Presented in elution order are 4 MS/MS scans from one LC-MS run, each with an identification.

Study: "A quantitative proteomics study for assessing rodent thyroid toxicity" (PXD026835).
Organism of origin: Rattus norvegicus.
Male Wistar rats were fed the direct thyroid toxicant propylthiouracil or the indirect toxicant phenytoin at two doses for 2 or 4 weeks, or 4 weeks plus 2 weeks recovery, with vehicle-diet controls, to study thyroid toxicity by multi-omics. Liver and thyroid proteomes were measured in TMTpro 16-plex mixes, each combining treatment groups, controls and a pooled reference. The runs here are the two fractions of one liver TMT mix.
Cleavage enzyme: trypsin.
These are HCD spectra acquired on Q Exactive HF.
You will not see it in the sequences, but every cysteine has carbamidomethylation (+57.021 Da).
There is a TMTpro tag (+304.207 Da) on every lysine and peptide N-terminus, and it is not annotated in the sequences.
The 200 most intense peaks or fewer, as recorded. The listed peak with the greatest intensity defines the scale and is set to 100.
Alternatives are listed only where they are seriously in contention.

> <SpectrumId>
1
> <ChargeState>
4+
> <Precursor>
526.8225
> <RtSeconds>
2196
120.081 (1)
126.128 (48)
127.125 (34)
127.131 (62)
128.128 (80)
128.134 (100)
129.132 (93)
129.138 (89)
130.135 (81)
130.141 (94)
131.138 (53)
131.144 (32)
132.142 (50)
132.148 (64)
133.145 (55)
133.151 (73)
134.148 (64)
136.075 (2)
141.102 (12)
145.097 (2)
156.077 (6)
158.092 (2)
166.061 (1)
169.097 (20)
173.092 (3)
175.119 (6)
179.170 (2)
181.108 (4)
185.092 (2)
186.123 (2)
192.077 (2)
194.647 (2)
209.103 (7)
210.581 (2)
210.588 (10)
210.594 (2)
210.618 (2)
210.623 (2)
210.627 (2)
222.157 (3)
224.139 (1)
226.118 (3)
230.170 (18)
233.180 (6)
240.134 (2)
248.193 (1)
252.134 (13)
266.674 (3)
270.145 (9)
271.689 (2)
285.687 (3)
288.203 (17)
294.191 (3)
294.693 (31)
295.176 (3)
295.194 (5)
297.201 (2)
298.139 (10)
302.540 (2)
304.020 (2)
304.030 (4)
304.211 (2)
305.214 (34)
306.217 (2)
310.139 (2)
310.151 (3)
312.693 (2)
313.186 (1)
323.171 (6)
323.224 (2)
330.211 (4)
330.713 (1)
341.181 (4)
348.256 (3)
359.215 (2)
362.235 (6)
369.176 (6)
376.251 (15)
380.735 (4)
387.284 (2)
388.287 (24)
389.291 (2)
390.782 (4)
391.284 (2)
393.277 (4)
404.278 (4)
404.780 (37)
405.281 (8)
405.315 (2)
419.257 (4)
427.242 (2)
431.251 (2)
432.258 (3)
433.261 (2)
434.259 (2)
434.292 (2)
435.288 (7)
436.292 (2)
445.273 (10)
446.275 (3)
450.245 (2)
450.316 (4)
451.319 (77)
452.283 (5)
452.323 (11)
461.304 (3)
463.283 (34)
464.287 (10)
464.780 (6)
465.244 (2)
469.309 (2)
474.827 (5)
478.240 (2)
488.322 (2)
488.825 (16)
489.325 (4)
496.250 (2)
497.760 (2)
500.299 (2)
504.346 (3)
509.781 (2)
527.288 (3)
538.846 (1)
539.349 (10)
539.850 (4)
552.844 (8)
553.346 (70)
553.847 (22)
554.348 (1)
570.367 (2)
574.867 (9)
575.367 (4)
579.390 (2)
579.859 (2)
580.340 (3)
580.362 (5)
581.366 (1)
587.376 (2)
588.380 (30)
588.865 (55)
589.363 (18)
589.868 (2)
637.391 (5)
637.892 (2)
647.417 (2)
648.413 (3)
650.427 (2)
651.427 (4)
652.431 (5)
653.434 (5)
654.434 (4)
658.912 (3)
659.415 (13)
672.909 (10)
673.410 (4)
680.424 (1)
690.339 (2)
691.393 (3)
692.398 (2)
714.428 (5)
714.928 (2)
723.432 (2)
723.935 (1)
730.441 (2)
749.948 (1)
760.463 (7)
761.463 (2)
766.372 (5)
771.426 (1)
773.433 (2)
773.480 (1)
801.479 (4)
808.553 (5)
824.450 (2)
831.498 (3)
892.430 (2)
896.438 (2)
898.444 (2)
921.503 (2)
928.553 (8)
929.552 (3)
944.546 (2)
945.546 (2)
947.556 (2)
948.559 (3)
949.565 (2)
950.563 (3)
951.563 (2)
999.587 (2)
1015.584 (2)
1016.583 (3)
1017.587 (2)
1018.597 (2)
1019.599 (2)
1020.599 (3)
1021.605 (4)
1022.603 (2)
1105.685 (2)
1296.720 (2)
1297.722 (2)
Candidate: AKPAEAPATAHK, 99%
Formula: C76[13C]21H161N19[15N]6O25
Precursor error: -0.6 ppm
Bonds covered: 10 of 11
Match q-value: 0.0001
Species: Rattus norvegicus
Fragment ions: 126.128 (reporter ion), 127.125 (reporter ion), 127.131 (reporter ion), 128.128 (reporter ion), 128.134 (reporter ion), 129.132 (reporter ion), 129.138 (reporter ion), 130.135 (reporter ion), 130.141 (reporter ion), 131.138 (reporter ion), 131.144 (reporter ion), 132.142 (reporter ion), 132.148 (reporter ion), 133.145 (reporter ion), 133.151 (reporter ion), 134.148 (reporter ion), 141.102 (internal PA-CO), 145.097 (internal AT-CO), 169.097 (internal PA), 173.092 (internal AT), 181.108 (internal AH-CO), 209.103 (internal AH), 240.134 (internal APA), 252.134 (internal PAT-H2O), 270.145 (internal PAT), 294.693 (y2++), 295.194 (y2++ M+1), 298.139 (internal PAE), 305.214 (whole tag), 306.217 (whole tag M+1), 310.151 (internal TAH), 330.211 (y3++), 330.713 (y3++ M+1), 341.181 (internal APAT), 348.256 (a1), 369.176 (internal PAEA), 376.251 (b1), 380.735 (y4++), 404.780 (b2++), 405.281 (b2++ M+1), 434.292 (y1-NH3), 451.319 (y1), 452.323 (y1 M+1), 464.780 (y6++), 478.240 (internal PATAH), 488.825 (b4++), 489.325 (b4++ M+1), 500.299 (y7++), 553.346 (b5++), 553.847 (b5++ M+1), 554.348 (b5++ M+2), 570.367 (y2-H2O), 579.859 (b6-H2O++), 588.380 (y2), 588.865 (b6++), 589.363 (b6++ M+1), 589.868 (b6++ M+2), 637.391 (b7++), 637.892 (b7++ M+1), 659.415 (y3), 672.909 (b8++), 673.410 (b8++ M+1), 714.428 (b9-H2O++), 714.928 (b9-H2O++ M+1), 723.432 (b9++), 723.935 (b9++ M+1), 730.441 (internal KPAE), 749.948 (b10-H2O++), 760.463 (y4), 761.463 (y4 M+1), 808.553 (b2), 831.498 (y5), 928.553 (y6), 929.552 (y6 M+1), 999.587 (y7), 1105.685 (b5), 1296.720 (y10), 1297.722 (y10 M+1)

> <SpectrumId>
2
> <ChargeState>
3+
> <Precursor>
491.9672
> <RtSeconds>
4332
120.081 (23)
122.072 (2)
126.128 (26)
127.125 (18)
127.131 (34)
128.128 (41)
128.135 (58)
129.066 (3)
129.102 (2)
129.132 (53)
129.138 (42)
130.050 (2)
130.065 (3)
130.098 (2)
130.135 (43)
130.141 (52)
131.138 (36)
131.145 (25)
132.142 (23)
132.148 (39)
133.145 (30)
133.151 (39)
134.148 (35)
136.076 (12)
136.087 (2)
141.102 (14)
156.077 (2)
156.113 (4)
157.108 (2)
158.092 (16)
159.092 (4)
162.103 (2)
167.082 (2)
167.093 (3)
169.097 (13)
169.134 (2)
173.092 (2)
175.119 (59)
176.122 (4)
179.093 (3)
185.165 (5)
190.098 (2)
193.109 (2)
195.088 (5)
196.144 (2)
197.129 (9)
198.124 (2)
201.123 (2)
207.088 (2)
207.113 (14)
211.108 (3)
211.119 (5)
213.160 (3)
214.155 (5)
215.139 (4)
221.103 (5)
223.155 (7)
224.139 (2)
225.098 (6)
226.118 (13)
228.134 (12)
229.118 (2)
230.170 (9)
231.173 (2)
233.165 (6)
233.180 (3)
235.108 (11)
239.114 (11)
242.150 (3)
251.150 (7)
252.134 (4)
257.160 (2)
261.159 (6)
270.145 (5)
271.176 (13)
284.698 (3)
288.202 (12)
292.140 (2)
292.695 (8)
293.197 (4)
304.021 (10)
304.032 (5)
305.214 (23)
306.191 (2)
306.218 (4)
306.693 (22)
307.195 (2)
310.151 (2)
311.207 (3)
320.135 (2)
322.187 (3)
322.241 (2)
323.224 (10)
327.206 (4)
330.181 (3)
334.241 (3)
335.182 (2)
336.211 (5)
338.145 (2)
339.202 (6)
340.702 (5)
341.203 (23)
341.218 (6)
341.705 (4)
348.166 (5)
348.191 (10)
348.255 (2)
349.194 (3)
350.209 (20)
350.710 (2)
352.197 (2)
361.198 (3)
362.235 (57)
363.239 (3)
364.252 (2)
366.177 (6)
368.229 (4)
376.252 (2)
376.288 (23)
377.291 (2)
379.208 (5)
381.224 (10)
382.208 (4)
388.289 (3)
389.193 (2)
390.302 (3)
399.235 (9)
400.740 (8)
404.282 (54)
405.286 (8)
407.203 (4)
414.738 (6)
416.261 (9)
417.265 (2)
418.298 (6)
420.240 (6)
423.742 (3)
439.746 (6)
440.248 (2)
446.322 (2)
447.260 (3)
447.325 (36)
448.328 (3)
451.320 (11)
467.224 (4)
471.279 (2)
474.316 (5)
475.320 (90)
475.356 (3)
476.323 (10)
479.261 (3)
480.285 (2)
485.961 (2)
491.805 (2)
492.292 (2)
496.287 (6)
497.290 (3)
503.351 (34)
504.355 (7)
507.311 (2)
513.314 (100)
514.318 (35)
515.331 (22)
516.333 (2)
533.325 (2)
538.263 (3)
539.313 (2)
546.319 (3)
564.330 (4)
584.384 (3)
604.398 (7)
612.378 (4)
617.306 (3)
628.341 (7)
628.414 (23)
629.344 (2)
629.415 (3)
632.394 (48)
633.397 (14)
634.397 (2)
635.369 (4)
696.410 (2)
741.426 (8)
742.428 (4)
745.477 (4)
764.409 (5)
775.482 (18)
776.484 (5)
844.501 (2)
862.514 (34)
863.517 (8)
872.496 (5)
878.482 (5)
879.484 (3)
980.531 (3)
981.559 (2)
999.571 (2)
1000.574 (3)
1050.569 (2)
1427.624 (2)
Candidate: GLHSFLVQIR, 99%
Formula: C62[13C]7H113N17[15N]2O16
Precursor error: +0.6 ppm
Bonds covered: 9 of 9
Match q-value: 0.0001
Species: Rattus norvegicus
Fragment ions: 120.081 (immonium F), 126.128 (reporter ion), 127.125 (reporter ion), 127.131 (reporter ion), 128.128 (reporter ion), 128.135 (reporter ion), 129.132 (reporter ion), 129.138 (reporter ion), 130.135 (reporter ion), 130.141 (reporter ion), 131.138 (reporter ion), 131.145 (reporter ion), 132.142 (reporter ion), 132.148 (reporter ion), 133.145 (reporter ion), 133.151 (reporter ion), 134.148 (reporter ion), 157.108 (y1-H2O), 158.092 (y1-NH3), 175.119 (y1), 176.122 (y1 M+1), 185.165 (internal LV-CO), 207.088 (internal HS-H2O), 207.113 (internal SF-CO), 213.160 (internal LV), 214.155 (internal QI-CO), 223.155 (internal LH-CO), 225.098 (internal HS), 228.134 (internal VQ), 233.165 (internal FL-CO), 235.108 (internal SF), 242.150 (internal QI), 251.150 (internal LH), 261.159 (internal FL), 271.176 (y2-NH3), 288.202 (y2), 305.214 (whole tag), 306.218 (whole tag M+1), 306.693 (b3++), 307.195 (b3++ M+1), 330.181 (internal SFL-H2O), 334.241 (a1), 341.203 (b4-H2O++), 341.218 (internal LVQ), 341.705 (b4-H2O++ M+1), 348.191 (internal SFL), 349.194 (internal SFL M+1), 350.209 (b4++), 350.710 (b4++ M+1), 362.235 (b1), 363.239 (b1 M+1), 399.235 (y3-NH3), 414.738 (b5-H2O++), 416.261 (y3), 417.265 (y3 M+1), 423.742 (b5++), 447.260 (internal SFLV), 447.325 (a2), 448.328 (a2 M+1), 471.279 (b6-H2O++), 475.320 (b2), 476.323 (b2 M+1), 480.285 (b6++), 485.961 (precursor-H2O+++), 515.331 (y4), 516.333 (y4 M+1), 584.384 (a3), 612.378 (b3), 628.414 (y5), 629.415 (y5 M+1), 775.482 (y6), 776.484 (y6 M+1), 844.501 (y7-H2O), 862.514 (y7), 863.517 (y7 M+1), 981.559 (y8-H2O), 999.571 (y8), 1000.574 (y8 M+1)

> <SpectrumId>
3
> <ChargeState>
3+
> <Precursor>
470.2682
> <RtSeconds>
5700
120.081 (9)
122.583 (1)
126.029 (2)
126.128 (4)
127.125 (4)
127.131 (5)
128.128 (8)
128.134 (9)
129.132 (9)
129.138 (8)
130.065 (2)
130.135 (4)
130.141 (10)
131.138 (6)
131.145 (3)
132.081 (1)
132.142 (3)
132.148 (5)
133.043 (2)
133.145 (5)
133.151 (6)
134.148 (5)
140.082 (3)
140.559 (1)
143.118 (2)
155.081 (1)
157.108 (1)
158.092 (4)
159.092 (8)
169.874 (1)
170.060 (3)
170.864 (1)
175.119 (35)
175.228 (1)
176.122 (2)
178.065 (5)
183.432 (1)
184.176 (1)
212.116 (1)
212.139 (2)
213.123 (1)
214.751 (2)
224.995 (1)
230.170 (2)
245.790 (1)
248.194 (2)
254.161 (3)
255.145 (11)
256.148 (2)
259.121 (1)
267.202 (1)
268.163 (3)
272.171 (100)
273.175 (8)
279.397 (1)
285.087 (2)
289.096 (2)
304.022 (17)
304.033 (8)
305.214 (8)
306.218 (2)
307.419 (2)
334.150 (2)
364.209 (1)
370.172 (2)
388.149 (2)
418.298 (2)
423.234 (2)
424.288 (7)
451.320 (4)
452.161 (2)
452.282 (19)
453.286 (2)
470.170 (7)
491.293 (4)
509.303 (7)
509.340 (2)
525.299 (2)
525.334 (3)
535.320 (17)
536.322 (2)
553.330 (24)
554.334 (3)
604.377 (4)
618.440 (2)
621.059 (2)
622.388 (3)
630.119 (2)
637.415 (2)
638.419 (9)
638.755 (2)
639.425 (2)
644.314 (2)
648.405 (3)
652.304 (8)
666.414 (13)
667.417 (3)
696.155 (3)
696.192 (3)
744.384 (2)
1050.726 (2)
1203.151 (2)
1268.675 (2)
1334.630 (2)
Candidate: FTLVAWDPR, 98%
Formula: C61[13C]7H102N14[15N]2O16
Precursor error: -0.5 ppm
Bonds covered: 6 of 8
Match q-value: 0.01
Species: Rattus norvegicus
Fragment ions: 120.081 (immonium F), 126.128 (reporter ion), 127.125 (reporter ion), 127.131 (reporter ion), 128.128 (reporter ion), 128.134 (reporter ion), 129.132 (reporter ion), 129.138 (reporter ion), 130.135 (reporter ion), 130.141 (reporter ion), 131.138 (reporter ion), 131.145 (reporter ion), 132.142 (reporter ion), 132.148 (reporter ion), 133.145 (reporter ion), 133.151 (reporter ion), 134.148 (reporter ion), 157.108 (y1-H2O), 158.092 (y1-NH3), 159.092 (immonium W), 175.119 (y1), 176.122 (y1 M+1), 254.161 (y2-H2O), 255.145 (y2-NH3), 256.148 (y2-NH3 M+1), 272.171 (y2), 273.175 (y2 M+1), 305.214 (whole tag), 306.218 (whole tag M+1), 370.172 (y3-NH3), 424.288 (a1), 452.282 (b1), 453.286 (b1 M+1), 525.334 (a2), 535.320 (b2-H2O), 536.322 (b2-H2O M+1), 553.330 (b2), 554.334 (b2 M+1), 638.419 (a3), 639.425 (a3 M+1), 644.314 (y5), 648.405 (b3-H2O), 666.414 (b3), 667.417 (b3 M+1)

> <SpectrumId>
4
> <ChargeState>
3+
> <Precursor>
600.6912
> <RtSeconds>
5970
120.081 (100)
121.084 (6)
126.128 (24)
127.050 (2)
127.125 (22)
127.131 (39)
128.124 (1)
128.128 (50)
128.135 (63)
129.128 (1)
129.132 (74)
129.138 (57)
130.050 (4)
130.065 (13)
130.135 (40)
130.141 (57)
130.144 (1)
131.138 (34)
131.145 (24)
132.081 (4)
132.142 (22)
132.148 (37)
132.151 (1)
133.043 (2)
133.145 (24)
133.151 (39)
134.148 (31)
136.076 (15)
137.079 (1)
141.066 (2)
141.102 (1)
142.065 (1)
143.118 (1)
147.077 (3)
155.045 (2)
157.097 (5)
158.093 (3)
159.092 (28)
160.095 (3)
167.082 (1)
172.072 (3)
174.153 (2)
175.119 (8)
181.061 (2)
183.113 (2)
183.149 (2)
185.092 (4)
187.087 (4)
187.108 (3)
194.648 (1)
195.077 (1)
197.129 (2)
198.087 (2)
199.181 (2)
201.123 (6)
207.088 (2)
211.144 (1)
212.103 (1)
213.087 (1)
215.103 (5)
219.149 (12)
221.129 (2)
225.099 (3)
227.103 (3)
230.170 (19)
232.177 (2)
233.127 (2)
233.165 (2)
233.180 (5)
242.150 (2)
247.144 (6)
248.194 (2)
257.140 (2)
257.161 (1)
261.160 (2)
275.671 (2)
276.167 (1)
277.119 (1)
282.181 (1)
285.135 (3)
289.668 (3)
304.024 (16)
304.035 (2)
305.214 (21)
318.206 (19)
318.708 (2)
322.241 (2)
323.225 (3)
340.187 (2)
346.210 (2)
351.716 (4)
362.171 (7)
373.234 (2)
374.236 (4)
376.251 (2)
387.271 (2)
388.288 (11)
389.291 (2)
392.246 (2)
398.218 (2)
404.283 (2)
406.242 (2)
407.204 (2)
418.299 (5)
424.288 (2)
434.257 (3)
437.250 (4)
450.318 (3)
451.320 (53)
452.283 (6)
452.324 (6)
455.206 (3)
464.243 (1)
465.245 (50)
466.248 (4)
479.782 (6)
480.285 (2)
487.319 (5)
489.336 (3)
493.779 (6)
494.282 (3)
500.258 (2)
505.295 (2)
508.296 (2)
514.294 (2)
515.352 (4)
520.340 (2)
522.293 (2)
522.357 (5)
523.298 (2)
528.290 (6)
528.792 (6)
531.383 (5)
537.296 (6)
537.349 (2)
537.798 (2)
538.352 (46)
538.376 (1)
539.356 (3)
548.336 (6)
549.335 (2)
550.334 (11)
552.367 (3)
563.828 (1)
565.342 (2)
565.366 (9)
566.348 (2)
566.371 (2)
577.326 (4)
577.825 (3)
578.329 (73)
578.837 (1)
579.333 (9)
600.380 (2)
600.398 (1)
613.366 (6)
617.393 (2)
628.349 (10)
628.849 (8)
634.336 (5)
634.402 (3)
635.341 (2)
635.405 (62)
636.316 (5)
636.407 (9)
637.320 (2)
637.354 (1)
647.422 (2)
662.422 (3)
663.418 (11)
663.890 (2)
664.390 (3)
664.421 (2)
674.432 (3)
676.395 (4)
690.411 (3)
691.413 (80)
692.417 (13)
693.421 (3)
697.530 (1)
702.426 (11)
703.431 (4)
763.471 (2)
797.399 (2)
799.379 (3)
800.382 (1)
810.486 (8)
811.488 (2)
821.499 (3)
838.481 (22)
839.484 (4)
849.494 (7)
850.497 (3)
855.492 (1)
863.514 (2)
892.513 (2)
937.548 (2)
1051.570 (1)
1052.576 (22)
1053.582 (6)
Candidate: CLLFVDIPSK, 99%
Formula: C71[13C]14H140N14[15N]4O21S
Precursor error: +0.3 ppm
Bonds covered: 9 of 9
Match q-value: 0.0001
Species: Rattus norvegicus
Fragment ions: 120.081 (immonium F), 121.084 (immonium F M+1), 126.128 (reporter ion), 127.125 (reporter ion), 127.131 (reporter ion), 128.124 (reporter ion), 128.128 (reporter ion), 128.135 (reporter ion), 129.128 (reporter ion), 129.132 (reporter ion), 129.138 (reporter ion), 130.135 (reporter ion), 130.141 (reporter ion), 130.144 (reporter ion), 131.138 (reporter ion), 131.145 (reporter ion), 132.142 (reporter ion), 132.148 (reporter ion), 132.151 (reporter ion), 133.043 (immonium C(cam)), 133.145 (reporter ion), 133.151 (reporter ion), 134.148 (reporter ion), 157.097 (internal PS-CO), 167.082 (internal PS-H2O), 183.149 (internal IP-CO), 185.092 (internal PS), 187.108 (internal VD-CO), 211.144 (internal IP), 215.103 (internal VD), 219.149 (internal FV-CO), 233.165 (internal LF-CO), 247.144 (internal FV), 261.160 (internal LF), 305.214 (whole tag), 318.206 (y3++), 318.708 (y3++ M+1), 362.171 (internal FVD), 437.250 (a1), 451.320 (y1), 452.324 (y1 M+1), 465.245 (b1), 466.248 (b1 M+1), 520.340 (y2-H2O), 538.352 (y2), 539.356 (y2 M+1), 550.334 (a2), 578.329 (b2), 579.333 (b2 M+1), 617.393 (y3-H2O), 635.405 (y3), 636.407 (y3 M+1), 663.418 (a3), 664.421 (a3 M+1), 691.413 (b3), 692.417 (b3 M+1), 693.421 (b3 M+2), 810.486 (a4), 811.488 (a4 M+1), 838.481 (b4), 839.484 (b4 M+1), 863.514 (y5), 937.548 (b5), 1052.576 (b6), 1053.582 (b6 M+1)